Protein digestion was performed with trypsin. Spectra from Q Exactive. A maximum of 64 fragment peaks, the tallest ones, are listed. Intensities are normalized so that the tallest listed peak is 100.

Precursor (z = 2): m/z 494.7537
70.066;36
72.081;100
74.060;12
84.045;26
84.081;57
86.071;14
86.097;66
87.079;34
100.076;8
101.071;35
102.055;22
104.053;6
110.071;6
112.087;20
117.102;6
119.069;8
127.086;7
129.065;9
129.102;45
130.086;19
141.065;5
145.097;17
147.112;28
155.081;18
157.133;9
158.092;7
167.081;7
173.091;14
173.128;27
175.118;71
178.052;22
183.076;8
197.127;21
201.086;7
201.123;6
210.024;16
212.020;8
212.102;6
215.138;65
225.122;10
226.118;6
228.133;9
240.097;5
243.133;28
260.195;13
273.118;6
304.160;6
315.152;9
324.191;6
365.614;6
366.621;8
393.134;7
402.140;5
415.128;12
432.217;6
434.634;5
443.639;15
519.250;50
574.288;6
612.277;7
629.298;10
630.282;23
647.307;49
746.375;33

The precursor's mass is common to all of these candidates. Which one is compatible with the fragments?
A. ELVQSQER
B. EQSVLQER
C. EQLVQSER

Answer: A
Matched fragment ions of the b and y series: 7 for A, 3 for B and 3 for C.

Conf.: confident, 99%
Marked peaks:
175.118: y1
304.160: y2
432.217: y3
519.250: y4
647.307: y5
746.375: y6
243.133: b2
158.092: y1-NH3
629.298: y5-H2O
630.282: y5-NH3
315.152: y5-H2O^2+
225.122: b2-H2O
324.191: b3-H2O
102.055: a1
215.138: a2
228.133: int(VQ)
72.081: immonium V
84.045: immonium E-H2O
86.097: immonium L/I
101.071: immonium Q
112.087: immonium R-NH3